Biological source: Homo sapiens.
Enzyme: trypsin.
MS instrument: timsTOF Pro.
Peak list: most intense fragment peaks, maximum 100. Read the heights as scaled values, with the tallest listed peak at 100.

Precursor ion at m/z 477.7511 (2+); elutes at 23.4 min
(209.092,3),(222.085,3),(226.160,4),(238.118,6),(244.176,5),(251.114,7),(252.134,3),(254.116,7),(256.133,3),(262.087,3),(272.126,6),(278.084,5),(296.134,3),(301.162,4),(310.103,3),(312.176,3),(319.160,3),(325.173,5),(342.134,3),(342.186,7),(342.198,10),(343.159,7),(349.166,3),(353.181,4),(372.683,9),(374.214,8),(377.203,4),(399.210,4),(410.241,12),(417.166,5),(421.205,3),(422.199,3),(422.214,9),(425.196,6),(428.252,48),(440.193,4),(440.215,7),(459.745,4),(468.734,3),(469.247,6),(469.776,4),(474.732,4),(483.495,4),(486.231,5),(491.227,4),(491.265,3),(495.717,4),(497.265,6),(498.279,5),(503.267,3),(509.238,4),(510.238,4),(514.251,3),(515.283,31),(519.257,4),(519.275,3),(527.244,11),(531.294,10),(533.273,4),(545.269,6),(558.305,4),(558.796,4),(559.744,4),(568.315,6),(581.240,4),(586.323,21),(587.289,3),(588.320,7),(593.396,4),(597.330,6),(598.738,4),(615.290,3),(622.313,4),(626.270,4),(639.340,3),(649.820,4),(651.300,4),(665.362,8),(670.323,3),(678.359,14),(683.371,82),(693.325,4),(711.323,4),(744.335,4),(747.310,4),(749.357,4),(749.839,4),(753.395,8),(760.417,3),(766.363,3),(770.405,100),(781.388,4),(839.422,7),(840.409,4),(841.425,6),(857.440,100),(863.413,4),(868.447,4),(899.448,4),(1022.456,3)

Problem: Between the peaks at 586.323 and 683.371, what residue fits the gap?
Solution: Subtraction gives 97.048, which matches the residue mass of proline (P) (97.053).

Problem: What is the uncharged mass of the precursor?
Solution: 953.488 Da, i.e. (m/z − 1.00728) × 2.

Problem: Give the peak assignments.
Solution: 254.116: b3-H2O, 272.126: b3, 342.186: y7 2+, 343.159: int(SSPA), 353.181: int(PASP), 410.241: y4-H2O, 422.199: b5-H2O, 428.252: y4, 440.215: b5, 468.734: precursor-H2O 2+, 497.265: y5-H2O, 509.238: b6-H2O, 515.283: y5, 527.244: b6, 568.315: y6-H2O, 586.323: y6, 665.362: y7-H2O, 683.371: y7, 693.325: b8-H2O, 711.323: b8, 770.405: y8, 839.422: y9-H2O, 840.409: y9-NH3, 857.440: y9

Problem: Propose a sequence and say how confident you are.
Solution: PSSPASPSPK - 0.99

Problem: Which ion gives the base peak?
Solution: Peak at m/z 770.405, assigned y8: the last 8 residues (SPASPSPK), charge 1+.

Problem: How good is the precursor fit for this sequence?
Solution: The error is +6.1 ppm, given a calculated m/z of 477.7482.

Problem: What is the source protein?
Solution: Band 4.1-like protein 1 (EPB41L1, Q9H4G0), residues 539 to 548.

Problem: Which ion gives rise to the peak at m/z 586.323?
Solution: The identity of the m/z 586.323 peak is y6: the last 6 residues (ASPSPK), charge 1+.